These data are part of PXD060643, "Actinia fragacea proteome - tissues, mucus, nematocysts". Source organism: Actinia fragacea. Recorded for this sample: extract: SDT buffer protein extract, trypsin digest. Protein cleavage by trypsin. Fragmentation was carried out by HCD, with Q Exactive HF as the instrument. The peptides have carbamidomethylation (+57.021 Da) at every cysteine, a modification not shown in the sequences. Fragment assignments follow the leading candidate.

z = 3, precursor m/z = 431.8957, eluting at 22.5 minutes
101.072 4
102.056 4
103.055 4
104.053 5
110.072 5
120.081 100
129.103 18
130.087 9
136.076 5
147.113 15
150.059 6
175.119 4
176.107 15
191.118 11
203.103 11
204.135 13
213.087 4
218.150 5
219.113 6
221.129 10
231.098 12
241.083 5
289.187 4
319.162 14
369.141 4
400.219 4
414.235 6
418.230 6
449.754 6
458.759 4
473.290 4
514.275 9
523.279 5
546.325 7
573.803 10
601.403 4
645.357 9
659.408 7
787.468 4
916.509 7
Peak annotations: y1 (147.11) | y2 (218.15) | y3 (289.19) | y4 (418.23) | y5 (546.33) | y6 (659.41) | y7 (787.47) | y8 (916.51) | y8^2 (458.76) | y9^2 (523.28) | y10^2 (573.80) | y1-H2O (129.10) | y1-NH3 (130.09) | y4-H2O (400.22) | y8-H2O^2 (449.75) | y9-H2O^2 (514.28) | a2 (221.13) | int(TE-CO) (203.10) | int(TE-H2O) (213.09) | int(TE) (231.10) | immonium Q (101.07) | immonium E (102.06) | immonium F (120.08)
Match: FTEEQLKEAAK
Conf.: almost certain
Elemental formula: C57H92N14O20
Calculated mass: 1292.6612 Da
Mass error: +3.1 ppm
Share of listed intensity explained: 69%
Bonds covered: 10 of 10
Peptide ends: one end was not made by the enzyme
Residues whose order the peaks leave open: none